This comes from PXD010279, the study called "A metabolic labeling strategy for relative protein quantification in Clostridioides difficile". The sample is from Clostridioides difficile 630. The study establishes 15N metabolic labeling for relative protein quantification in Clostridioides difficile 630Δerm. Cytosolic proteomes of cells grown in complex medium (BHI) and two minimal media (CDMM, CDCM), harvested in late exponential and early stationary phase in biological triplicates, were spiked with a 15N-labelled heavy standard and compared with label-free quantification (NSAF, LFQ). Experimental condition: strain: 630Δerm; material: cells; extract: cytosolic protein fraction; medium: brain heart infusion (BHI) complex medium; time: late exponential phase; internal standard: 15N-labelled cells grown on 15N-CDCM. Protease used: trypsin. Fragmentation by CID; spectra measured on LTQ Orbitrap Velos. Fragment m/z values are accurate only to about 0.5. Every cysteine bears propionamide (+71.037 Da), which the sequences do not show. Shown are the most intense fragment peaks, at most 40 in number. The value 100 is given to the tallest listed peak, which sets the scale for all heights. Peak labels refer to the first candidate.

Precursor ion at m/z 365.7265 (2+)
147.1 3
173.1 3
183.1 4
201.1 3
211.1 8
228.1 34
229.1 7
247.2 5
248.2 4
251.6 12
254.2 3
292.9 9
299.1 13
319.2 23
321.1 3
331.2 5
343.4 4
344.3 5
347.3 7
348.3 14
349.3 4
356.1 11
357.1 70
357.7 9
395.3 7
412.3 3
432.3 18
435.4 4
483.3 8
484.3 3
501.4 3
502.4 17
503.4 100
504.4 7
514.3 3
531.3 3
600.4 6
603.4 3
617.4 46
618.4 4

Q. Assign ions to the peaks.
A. 147.1 y1+ | 248.2 y2+ | 319.2 y3+ | 432.3 y4+ | 503.4 y5+ | 617.4 y6+ | 228.1 b2+ | 299.1 b3+ | 412.3 b4+ | 483.3 b5+ | 600.4 y6-NH3+ | 211.1 b2-NH3+ | 395.3 b4-NH3+ | 357.1 precursor-H2O++ | 484.3 b5+ isotope | 504.4 y5+ isotope | 618.4 y6+ isotope

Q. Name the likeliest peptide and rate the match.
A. INAIATK 0.99